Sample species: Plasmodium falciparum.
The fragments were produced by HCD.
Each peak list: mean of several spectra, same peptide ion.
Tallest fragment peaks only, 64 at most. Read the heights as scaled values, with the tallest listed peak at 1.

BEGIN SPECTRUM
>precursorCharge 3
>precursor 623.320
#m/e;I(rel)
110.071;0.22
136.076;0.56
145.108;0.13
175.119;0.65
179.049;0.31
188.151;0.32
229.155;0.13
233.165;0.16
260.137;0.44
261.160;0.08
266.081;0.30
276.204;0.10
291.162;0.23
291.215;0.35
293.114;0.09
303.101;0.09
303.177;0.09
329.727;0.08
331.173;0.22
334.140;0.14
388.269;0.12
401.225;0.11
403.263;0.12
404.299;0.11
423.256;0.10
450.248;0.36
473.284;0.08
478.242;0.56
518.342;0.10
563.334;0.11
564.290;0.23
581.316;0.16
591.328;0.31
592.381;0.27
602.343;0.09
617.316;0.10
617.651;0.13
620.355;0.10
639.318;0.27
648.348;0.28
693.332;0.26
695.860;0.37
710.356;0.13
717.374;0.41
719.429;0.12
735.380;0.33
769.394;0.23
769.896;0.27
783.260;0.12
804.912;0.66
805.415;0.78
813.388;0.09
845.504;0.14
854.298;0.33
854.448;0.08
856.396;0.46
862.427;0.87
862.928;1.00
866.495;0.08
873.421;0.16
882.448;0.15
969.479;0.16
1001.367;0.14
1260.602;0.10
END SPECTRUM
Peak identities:
y13++ M+1	805.415
y13++	804.912
y1	175.119
b3	478.242
imm Y	136.076
y6-NH3	856.396
b1	260.137
b6-H2O	717.374
y11++	695.860
a3	450.248
b6	735.380
b4	591.328
b5	648.348
y12++ M+1	769.896
y10++	639.318
y5-NH3	693.332
y4++	291.162
y12++	769.394
y4-NH3	564.290
b2	331.173
FL-CO internal	233.165
y4	581.316
y6	873.421
y7-NH3	969.479
b7	882.448
y5	710.356
p-NH3+++	617.651
whole tag	145.108
y3-NH3	401.225
a4	563.334
y10-NH3	1260.602
p-H2O+++	617.316
a5	620.355
YE internal	293.114
a2	303.177
a7	854.448
FL internal	261.160
Suggested sequence: [iTRAQ4plex]-DAFLGSFLYEYSRR [99%]
Chemical formula: C84[13C]3H126N21[15N]O24
Bonds covered: 11 of 13
Residues the ladder does not order: Y11-R13